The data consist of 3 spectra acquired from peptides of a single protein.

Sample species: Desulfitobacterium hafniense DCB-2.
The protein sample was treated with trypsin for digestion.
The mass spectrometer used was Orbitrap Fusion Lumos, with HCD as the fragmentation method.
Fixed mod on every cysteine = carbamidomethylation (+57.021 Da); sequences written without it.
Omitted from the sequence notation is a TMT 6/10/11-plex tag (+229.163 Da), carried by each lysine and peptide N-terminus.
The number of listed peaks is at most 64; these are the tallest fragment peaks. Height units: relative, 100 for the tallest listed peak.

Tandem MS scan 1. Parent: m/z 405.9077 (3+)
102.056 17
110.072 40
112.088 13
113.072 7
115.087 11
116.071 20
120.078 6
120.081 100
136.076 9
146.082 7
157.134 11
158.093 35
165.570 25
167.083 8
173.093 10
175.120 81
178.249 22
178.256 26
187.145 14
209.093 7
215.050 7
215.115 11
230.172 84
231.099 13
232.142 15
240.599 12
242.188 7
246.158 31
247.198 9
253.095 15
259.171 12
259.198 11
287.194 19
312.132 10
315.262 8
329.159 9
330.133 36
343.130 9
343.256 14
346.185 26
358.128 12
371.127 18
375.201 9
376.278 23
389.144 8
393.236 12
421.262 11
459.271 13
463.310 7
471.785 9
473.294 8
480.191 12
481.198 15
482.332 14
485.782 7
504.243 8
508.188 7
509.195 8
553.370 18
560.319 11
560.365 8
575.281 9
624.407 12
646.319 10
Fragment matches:
175.120 y1
246.158 y2
375.201 y3
504.243 y4
575.281 y5
646.319 y6
343.256 b1
421.262 b6^2+
485.782 b7^2+
158.093 y1-NH3
482.332 b2-NH3
553.370 b3-NH3
624.407 b4-NH3
315.262 a1
330.133 internal AEE
102.056 Imm-E
112.088 Imm-R-NH3
230.172 whole tag
Suggested sequence: LRAAAEEAR
Probability correct: 0.99
Close rivals: none close

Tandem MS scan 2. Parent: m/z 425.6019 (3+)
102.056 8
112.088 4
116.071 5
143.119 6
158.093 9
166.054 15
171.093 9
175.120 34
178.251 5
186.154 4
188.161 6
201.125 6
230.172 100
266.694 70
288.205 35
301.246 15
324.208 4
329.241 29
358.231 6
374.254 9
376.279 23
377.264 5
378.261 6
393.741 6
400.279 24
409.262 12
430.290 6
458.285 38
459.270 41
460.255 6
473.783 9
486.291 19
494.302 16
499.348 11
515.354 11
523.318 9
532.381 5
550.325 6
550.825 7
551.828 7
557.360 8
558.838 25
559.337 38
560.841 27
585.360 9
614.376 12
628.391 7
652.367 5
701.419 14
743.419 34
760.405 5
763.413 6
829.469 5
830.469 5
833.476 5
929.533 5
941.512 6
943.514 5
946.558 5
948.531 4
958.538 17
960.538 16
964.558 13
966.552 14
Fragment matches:
376.279 y1
532.381 y2
266.694 y2^2+
409.262 y5^2+
946.558 y6
473.783 y6^2+
329.241 b1
458.285 b2
557.360 b3
614.376 b4
743.419 b5
515.354 y2-NH3
701.419 y4-NH3
929.533 y6-NH3
301.246 a1
430.290 a2
102.056 Imm-E
112.088 Imm-R-NH3
230.172 whole tag
Suggested sequence: VEVGERK
Probability correct: 0.99
Close rivals: none close

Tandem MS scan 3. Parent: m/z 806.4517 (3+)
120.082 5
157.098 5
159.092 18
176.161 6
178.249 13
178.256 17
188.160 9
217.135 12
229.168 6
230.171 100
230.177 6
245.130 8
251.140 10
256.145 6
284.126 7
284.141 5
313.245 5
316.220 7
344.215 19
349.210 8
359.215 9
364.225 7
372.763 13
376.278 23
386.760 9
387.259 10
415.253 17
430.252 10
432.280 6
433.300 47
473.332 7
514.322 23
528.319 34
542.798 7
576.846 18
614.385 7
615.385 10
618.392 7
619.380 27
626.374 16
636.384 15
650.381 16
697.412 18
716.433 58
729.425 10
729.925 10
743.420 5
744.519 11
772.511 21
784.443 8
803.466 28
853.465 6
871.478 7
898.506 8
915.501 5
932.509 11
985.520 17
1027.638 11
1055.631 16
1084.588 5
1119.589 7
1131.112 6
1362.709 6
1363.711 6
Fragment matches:
376.278 y1
433.300 y2
619.380 y3
716.433 y4
803.466 y5
932.509 y6
1362.709 y9
344.215 b1
415.253 b2
772.511 b3
386.760 b3^2+
1055.631 b6
528.319 b6^2+
576.846 b7^2+
650.381 b8^2+
743.420 b9^2+
316.220 a1
387.259 a2
744.519 a3
1027.638 a6
217.135 internal PF-CO
245.130 internal PF
256.145 internal PW-CO
284.126 internal PGE
284.141 internal PW
120.082 Imm-F
159.092 Imm-W
230.171 whole tag
1363.711 y9 M+1
Suggested sequence: NAKPGEPFWESPWGK
Probability correct: 0.99
Close rivals: none close

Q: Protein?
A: Cysteine--tRNA ligase (cysS, B8G1U2).

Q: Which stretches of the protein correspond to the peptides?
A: VEVGERK (169-175), NAKPGEPFWESPWGK (186-200), LRAAAEEAR (347-355).

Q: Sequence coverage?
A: The covered part amounts to 31 of 477 residues (6%).